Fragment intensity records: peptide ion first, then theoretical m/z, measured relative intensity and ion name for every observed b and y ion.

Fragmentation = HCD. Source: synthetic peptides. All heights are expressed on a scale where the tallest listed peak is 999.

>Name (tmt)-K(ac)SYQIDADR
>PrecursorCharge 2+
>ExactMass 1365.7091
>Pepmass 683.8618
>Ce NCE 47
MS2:
175.119 [999] y1
290.146 [60] y2
361.183 [639] y3
400.276 [320] b1
476.210 [60] y4
487.308 [280] b2
589.294 [30] y5
650.371 [140] b3
778.430 [130] b4
880.416 [20] y7
967.448 [30] y8
1006.541 [30] b6

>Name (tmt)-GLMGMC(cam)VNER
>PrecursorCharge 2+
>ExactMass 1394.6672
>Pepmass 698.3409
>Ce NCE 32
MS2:
175.119 [999] y1
287.192 [440] b1
304.162 [130] y2
400.276 [589] b2
418.204 [100] y3
517.273 [90] y4
531.316 [420] b3
588.338 [500] b4
677.304 [280] y5
719.378 [749] b5
808.344 [90] y6
865.365 [470] y7
879.409 [859] b6
978.477 [370] b7
996.406 [529] y8
1092.520 [340] b8
1109.490 [210] y9
1221.563 [440] b9

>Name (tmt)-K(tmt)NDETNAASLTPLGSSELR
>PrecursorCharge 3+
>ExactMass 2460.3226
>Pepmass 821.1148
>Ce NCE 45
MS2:
175.119 [440] y1
288.203 [370] y2
294.218 [40] b1++
351.239 [50] b2++
408.753 [949] b3++
417.246 [30] y3
473.274 [320] b4++
504.278 [40] y4
523.798 [270] b5++
536.803 [10] y10++
580.320 [90] y11++
580.819 [999] b6++
587.428 [70] b1
591.310 [50] y5
615.838 [40] y12++
616.338 [490] b7++
648.331 [260] y6
651.357 [20] y13++
651.856 [210] b8++
695.372 [100] b9++
761.415 [180] y7
816.498 [180] b3
823.423 [30] y16++
858.468 [490] y8
945.541 [70] b4
959.516 [100] y9
1046.588 [60] b5
1072.600 [50] y10
1159.632 [110] y11
1160.631 [150] b6
1230.669 [70] y12
1231.668 [90] b7
1301.706 [30] y13
1302.705 [40] b8
1389.737 [10] b9
1415.749 [10] y14

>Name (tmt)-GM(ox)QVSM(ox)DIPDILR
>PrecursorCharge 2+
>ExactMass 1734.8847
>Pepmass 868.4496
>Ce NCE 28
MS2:
175.119 [285] y1
401.287 [714] y3
613.367 [285] y5
726.451 [999] y6
1010.448 [285] b7

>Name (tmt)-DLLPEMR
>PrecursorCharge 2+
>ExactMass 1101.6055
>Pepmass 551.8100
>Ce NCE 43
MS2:
175.119 [999] y1
306.159 [519] y2
345.197 [619] b1
458.281 [639] b2
532.255 [140] y4
571.365 [709] b3
645.339 [70] y5
668.418 [30] b4
758.423 [360] y6
797.461 [100] b5
928.501 [70] b6